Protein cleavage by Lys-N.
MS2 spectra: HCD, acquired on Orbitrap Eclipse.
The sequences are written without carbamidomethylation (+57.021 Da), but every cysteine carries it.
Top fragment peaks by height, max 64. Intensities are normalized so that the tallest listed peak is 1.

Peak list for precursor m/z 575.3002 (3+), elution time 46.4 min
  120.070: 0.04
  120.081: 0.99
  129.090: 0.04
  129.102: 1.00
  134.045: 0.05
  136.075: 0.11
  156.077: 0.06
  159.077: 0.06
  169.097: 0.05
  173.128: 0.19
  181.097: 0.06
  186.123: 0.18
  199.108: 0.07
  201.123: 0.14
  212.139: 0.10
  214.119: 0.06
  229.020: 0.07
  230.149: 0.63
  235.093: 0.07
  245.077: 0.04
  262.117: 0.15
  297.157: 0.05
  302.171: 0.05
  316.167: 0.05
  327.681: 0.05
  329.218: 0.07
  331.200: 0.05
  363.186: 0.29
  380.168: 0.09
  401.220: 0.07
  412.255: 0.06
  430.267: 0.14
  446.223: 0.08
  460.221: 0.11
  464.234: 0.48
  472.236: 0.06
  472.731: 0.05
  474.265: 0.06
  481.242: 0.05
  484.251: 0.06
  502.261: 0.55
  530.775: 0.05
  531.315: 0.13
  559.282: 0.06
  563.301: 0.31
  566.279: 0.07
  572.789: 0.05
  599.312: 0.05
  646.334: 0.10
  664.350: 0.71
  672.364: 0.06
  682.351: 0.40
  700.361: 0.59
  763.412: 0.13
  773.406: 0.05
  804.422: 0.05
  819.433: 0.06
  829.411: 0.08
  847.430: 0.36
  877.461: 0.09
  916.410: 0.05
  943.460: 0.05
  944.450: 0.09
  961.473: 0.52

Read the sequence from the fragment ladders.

For the precursor at m/z 575.3002 in charge state 3+, the neutral mass is 1722.879 Da.

From a start of water plus a proton (19.018), the y ions read from the C-terminal end:
y1 134.045: +115.027 = D
y2 235.093: +101.048 = T
y3 363.186: +128.093 = K
y4 464.234: +101.048 = T
y5 563.301: +99.067 = V
y6 664.350: +101.049 = T
y7 763.412: +99.062 = V
y8 877.461: +114.049 = N
Spacing between the final y ion and MH+: 846.43 = a gap that this step does not resolve

b-ion ladder, read starting at the N-terminus, from a single proton (1.007):
b? 502.261: +501.254 = a gap that this step does not resolve
b? 599.312: +97.051 = P
b? 700.361: +101.049 = T
b? 847.430: +147.069 = F
b? 961.473: +114.043 = N

The steps fix <gap 501.254>PTFNVTVTKTD, where a mass stands for residues that they leave open.

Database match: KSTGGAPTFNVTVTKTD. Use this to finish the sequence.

The gap of 501.254 is KSTGGA, calculated 501.255.
Peptide mass: 1722.879 Da (calculated).

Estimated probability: 0.99
Matched peaks: y1+ +D (134.05), y2+ +T (235.09), y3+ +K (363.19), y4+ +T (464.23), y5+ +V (563.30), y6+ +T (664.35), y7+ +V (763.41), y8+ +N (877.46), b6+ (502.26), b7+ +P (599.31), b8+ +T (700.36), b9+ +F (847.43), b10+ +N (961.47), b10++ (481.24), b11++ +V (530.78), y4-H2O+ (446.22), y6-H2O+ (646.33), b2-NH3+ (199.11), b6-H2O+ (484.25), b8-H2O+ (682.35), b9-H2O+ (829.41), b10-H2O+ (943.46), b10-NH3+ (944.45), b10-H2O++ (472.24), b10-NH3++ (472.73), b12-NH3++ (572.79), a6+ (474.27), a8+ (672.36), a9+ (819.43), int. TG (159.08), int. AP (169.10), int. VT-CO (173.13), int. NV-CO (186.12), int. VT (201.12), int. TK-H2O (212.14), int. NV (214.12), int. TK (230.15), int. FN (262.12), int. TVT (302.17), int. VTK (329.22), int. TKT (331.20), int. TVTK (430.27), int. PTFN (460.22), immonium F (120.08)